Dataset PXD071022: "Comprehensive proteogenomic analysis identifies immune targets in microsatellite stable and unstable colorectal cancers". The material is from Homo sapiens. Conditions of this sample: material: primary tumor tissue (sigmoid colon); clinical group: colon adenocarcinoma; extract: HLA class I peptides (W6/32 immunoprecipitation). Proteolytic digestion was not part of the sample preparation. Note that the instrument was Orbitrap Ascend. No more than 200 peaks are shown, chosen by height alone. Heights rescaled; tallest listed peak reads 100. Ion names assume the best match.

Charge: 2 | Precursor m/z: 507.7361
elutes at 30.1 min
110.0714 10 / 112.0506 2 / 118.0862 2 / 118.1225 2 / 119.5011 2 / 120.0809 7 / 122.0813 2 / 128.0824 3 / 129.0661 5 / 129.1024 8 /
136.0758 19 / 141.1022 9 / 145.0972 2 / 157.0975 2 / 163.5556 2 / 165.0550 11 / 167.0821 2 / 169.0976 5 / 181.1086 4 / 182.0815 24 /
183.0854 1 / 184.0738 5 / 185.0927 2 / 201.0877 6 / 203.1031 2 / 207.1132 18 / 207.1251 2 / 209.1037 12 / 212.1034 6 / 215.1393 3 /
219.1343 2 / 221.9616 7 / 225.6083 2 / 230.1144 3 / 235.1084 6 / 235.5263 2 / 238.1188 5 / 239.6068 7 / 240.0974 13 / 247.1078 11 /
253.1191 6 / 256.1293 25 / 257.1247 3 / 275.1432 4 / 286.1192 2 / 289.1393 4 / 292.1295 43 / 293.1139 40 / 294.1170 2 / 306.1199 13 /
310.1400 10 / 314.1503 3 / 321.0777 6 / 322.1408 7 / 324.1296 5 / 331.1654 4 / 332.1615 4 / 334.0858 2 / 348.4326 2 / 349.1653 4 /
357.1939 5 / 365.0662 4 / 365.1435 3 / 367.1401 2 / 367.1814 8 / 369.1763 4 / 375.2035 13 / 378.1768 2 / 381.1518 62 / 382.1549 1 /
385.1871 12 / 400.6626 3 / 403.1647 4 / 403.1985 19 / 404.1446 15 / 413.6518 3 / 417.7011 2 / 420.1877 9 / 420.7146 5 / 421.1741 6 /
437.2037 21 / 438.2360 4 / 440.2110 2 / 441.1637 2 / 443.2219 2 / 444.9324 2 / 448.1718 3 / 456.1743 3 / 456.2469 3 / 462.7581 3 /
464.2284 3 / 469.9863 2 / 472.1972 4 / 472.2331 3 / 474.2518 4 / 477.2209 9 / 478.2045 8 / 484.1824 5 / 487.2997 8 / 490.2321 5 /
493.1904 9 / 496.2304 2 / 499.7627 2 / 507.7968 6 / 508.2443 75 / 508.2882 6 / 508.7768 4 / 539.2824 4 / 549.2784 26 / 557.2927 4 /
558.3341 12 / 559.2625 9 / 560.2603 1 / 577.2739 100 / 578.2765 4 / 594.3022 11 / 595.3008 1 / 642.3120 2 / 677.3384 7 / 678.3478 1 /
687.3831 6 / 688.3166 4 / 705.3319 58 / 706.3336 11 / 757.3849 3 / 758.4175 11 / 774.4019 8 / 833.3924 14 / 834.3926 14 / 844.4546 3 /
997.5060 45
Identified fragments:
y1 182.08
y2 310.14
b2 209.10
b3 324.13
b4 381.15
b5 478.20
b5 2+ 239.61
b6 577.27
b6 2+ 289.14
b7 705.33
b8 833.39
y2-H2O 292.13
y2-NH3 293.11
y3-H2O 420.19
y3-NH3 421.17
b3-H2O 306.12
b6-H2O 559.26
a2 181.11
a6 549.28
a7 677.34
QQ internal 257.12
DGPV internal 369.18
immonium H 110.07
immonium Y 136.08
y1 M+1 183.09
y2-NH3 M+1 294.12
b4 M+1 382.15
b6 M+1 578.28
a7 M+1 678.35
b7 M+1 706.33
b8 M+1 834.39
Shortlist: {"HADGPVQQY": "99%"}
Modified residues: none
Molecular formula: C44H63N13O15
Theoretical neutral mass: 1013.4567 Da
Share of listed intensity explained: 45%
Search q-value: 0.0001
Protein: Collagen alpha-1(XII) chain (COL12A1, Q99715)
Protein's organism: Homo sapiens
Measured neutral mass: 1013.458 Da
Order not shown by the fragments: H1-A2
Likely interfering peptide: QEAEAAQRL (2+), giving y4 487.30, y5 558.33, y6 687.38, y7 758.42